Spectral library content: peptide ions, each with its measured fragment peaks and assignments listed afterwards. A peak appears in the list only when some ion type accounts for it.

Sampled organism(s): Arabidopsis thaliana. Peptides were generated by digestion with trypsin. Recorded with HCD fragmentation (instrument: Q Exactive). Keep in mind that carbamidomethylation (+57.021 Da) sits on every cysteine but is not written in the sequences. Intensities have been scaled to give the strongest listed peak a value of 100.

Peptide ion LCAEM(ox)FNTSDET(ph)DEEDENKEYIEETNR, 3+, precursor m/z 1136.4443
246.127: 20 "a2"
274.122: 100 "b2"
345.159: 46 "b3"
348.122: 18 "int AEM(ox)"
390.210: 22 "y3"
474.201: 35 "b4"
519.254: 24 "y4"
621.236: 23 "b5"
648.296: 47 "y5"
712.837: 18 "y11++"
761.380: 26 "y6"
768.306: 21 "b6"
924.444: 37 "y7"
1053.485: 35 "y8"
1062.945: 18 "y17-H3PO4++"
1103.781: 51 "precursor-H3PO4+++"
1115.112: 22 "precursor-CH4SO+++"
1130.443: 27 "precursor-H2O+++"
1130.773: 66 "precursor-NH3+++"
1163.980: 22 "y19-H3PO4++"
1169.449: 22 "y18++"
1212.963: 42 "y19++"
1263.494: 45 "y20++"
1271.526: 22 "y21-H3PO4++"
1320.511: 42 "y21++"
1345.060: 21 "y22-H3PO4++"
1345.559: 41 "y22-H3PO4++ isotope"
1394.044: 31 "y22++"
1467.573: 22 "y23++"
1518.605: 16 "y25-H3PO4++"
1567.604: 41 "y25++"
Match confidence: probable

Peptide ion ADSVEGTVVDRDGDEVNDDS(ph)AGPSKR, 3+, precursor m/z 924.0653
256.093: 33 "b3-H2O"
274.103: 40 "b3"
345.177: 20 "a4"
355.161: 32 "b4-H2O"
373.172: 14 "b4"
544.319: 15 "y5"
615.357: 14 "y6"
677.785: 12 "y12++"
763.813: 12 "y14++"
782.359: 13 "y7"
799.413: 14 "y8-H3PO4"
862.041: 23 "y24+++"
891.408: 100 "precursor-H3PO4+++"
900.380: 14 "y25+++"
907.899: 12 "y17-H3PO4++"
918.060: 29 "precursor-H2O+++"
957.429: 20 "y18-H3PO4++"
1006.416: 16 "y18++"
1006.959: 18 "y19-H3PO4++"
1028.475: 18 "y10-H3PO4"
1055.958: 11 "y19++"
1057.492: 14 "y20-H3PO4++"
1086.001: 52 "y21-H3PO4++"
1126.464: 21 "y10"
1134.991: 43 "y21++"
1150.522: 69 "y22-H3PO4++"
1191.004: 19 "y22-NH3++"
1199.512: 37 "y22++"
1244.579: 11 "b12"
Match confidence: secure